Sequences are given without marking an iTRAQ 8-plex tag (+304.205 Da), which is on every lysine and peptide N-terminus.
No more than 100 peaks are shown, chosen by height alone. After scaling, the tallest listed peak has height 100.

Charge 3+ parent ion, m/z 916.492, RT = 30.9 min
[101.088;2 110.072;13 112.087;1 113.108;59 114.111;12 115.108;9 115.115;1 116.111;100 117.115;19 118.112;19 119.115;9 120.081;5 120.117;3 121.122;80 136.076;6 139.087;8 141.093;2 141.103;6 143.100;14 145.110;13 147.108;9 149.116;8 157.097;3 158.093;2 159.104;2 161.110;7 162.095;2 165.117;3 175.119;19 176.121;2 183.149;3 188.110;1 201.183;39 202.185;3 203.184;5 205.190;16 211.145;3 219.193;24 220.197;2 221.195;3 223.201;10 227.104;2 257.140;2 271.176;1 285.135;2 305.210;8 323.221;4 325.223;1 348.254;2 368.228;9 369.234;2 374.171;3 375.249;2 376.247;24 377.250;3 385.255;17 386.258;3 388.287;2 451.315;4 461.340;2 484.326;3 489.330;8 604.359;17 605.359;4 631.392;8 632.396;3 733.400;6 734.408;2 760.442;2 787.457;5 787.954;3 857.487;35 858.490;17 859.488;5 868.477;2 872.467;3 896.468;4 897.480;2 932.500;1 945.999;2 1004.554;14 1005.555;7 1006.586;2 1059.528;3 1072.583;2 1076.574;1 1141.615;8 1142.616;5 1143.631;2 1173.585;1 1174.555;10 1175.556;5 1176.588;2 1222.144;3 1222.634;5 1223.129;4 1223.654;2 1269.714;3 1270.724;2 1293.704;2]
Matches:
  ALDEYYDKHFPEFVPLR	high, 99%
Modified residues: only the fixed ones | Molecular formula: C116[13C]14H191N29[15N]2O34 | Monoisotopic mass: 2746.4580 Da | Explained intensity: 72% | Cleavages seen: 15 of 16 | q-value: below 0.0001 | Measured neutral mass: 2746.454 Da | Order not fixed by the main ion series: P15-L16
Explained peaks:
110.07 imm. H
112.09 imm. R-NH3
113.11 reporter ion
114.11 reporter ion
115.11 reporter ion
115.12 reporter ion
116.11 reporter ion
117.12 reporter ion
118.11 reporter ion
119.12 reporter ion
120.12 reporter ion
121.12 reporter ion
136.08 imm. Y
158.09 y1-NH3
175.12 y1
176.12 y1 13C
183.15 int. PL-CO
211.15 int. PL
227.10 int. PE
257.14 int. HF-CO
271.18 y2-NH3
285.14 int. HF
348.25 a1
368.23 y3-NH3
369.23 y3-NH3 13C
374.17 int. FPE
376.25 b1
377.25 b1 13C
385.26 y3
386.26 y3 13C
461.34 a2
484.33 y4
489.33 b2
604.36 b3
605.36 b3 13C
631.39 y5
632.40 y5 13C
733.40 b4
734.41 b4 13C
760.44 y6
787.46 y10²⁺
787.95 y10²⁺ 13C
857.49 y7
858.49 y7 13C
859.49 y7 13C2
872.47 b9²⁺
896.47 b5
897.48 b5 13C
946.00 b10²⁺
1004.55 y8
1005.56 y8 13C
1059.53 b6
1141.62 y9
1142.62 y9 13C
1173.59 b14-NH3²⁺
1174.56 b7
1175.56 b7 13C
1222.14 b15-NH3²⁺

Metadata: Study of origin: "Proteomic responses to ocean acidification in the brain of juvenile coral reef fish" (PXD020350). The biological source of the sample is Acanthochromis polyacanthus. The proteins had been digested by trypsin. Analysis was carried out on Q Exactive HF.